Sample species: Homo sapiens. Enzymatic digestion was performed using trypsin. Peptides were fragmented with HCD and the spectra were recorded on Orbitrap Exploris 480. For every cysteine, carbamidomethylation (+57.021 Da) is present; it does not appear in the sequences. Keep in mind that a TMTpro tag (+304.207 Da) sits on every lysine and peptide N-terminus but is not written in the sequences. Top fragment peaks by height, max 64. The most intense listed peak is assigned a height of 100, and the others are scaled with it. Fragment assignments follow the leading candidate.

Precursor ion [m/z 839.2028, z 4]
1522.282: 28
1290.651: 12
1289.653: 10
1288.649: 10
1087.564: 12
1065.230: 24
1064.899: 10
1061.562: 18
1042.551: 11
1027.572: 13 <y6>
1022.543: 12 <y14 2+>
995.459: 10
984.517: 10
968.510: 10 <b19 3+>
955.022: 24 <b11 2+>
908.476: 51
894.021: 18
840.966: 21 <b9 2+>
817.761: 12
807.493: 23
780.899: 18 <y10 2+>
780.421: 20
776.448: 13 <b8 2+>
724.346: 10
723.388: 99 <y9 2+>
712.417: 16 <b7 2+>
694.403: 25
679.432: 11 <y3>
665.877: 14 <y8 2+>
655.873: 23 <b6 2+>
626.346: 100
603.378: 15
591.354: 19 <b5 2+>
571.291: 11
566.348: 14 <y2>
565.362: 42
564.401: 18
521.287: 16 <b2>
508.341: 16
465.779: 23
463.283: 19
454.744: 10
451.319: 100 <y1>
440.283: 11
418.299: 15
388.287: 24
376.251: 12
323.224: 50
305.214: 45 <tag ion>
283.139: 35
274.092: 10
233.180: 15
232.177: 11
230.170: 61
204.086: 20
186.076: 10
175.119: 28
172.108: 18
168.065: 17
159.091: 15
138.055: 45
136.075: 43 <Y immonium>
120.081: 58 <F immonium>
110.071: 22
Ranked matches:
- TN[Deamidated]EKVELQELN[Deamidated]DRFANYIDK - 0.98
Chemical formula: C130[13C]21H240N30[15N]6O48; Theoretical neutral mass: 3352.7972 Da; Precursor error: -4.5 ppm; Backbone bonds with an ion: 13 of 19; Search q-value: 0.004; Protein: Vimentin (VIM, P08670); Protein's organism: Homo sapiens; Observed mass: 3352.782 Da; Stretches of unproven order: T1-N2, E3-V5, R13-F14, A15-Y17